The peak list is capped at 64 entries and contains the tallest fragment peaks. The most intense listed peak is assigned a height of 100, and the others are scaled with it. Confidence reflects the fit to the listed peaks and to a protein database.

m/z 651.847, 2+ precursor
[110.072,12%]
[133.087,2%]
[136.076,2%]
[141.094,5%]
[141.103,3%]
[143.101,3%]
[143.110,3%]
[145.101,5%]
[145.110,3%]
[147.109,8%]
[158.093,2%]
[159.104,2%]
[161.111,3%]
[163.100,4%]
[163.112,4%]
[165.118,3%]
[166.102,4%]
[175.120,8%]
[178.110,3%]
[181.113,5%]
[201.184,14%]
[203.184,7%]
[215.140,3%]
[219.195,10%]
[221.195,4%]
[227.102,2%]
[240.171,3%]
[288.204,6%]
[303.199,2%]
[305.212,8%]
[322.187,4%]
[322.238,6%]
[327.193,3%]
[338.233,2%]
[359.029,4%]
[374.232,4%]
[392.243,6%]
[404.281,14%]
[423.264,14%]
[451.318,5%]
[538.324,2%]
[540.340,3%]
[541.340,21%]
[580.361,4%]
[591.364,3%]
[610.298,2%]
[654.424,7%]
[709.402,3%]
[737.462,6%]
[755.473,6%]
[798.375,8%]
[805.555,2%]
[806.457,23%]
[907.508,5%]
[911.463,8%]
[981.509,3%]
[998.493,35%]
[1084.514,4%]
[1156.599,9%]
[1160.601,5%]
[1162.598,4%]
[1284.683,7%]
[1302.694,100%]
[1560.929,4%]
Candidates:
#1 [iTRAQ8plex]-SISTSGGSFR, 75%
Observed mass: 1301.679 Da
Explained peaks:
[110.072,12%] ?
[133.087,2%] ?
[136.076,2%] ?
[141.094,5%] ?
[141.103,3%] ?
[143.101,3%] ?
[143.110,3%] ?
[145.101,5%] ?
[145.110,3%] ?
[147.109,8%] ?
[158.093,2%] y1-NH3
[159.104,2%] ?
[161.111,3%] ?
[163.100,4%] ?
[163.112,4%] ?
[165.118,3%] ?
[166.102,4%] ?
[175.120,8%] y1
[178.110,3%] ?
[181.113,5%] ?
[201.184,14%] ?
[203.184,7%] ?
[215.140,3%] ?
[219.195,10%] ?
[221.195,4%] ?
[227.102,2%] ?
[240.171,3%] ?
[288.204,6%] ?
[303.199,2%] ?
[305.212,8%] cleaved tag
[322.187,4%] y2
[322.238,6%] ?
[327.193,3%] ?
[338.233,2%] ?
[359.029,4%] ?
[374.232,4%] ?
[392.243,6%] b1
[404.281,14%] ?
[423.264,14%] ?
[451.318,5%] ?
[538.324,2%] ?
[540.340,3%] ?
[541.340,21%] ?
[580.361,4%] ?
[591.364,3%] ?
[610.298,2%] y6
[654.424,7%] ?
[709.402,3%] ?
[737.462,6%] ?
[755.473,6%] ?
[798.375,8%] y8
[805.555,2%] ?
[806.457,23%] ?
[907.508,5%] ?
[911.463,8%] y9
[981.509,3%] b8
[998.493,35%] ?
[1084.514,4%] ?
[1156.599,9%] ?
[1160.601,5%] ?
[1162.598,4%] ?
[1284.683,7%] ?
[1302.694,100%] precursor
[1560.929,4%] ?

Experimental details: Sample organism: Homo sapiens. Enzymatic digestion was performed using trypsin. Acquisition was done on Q Exactive. The software merged each recognised isotope cluster into one peak at charge 1.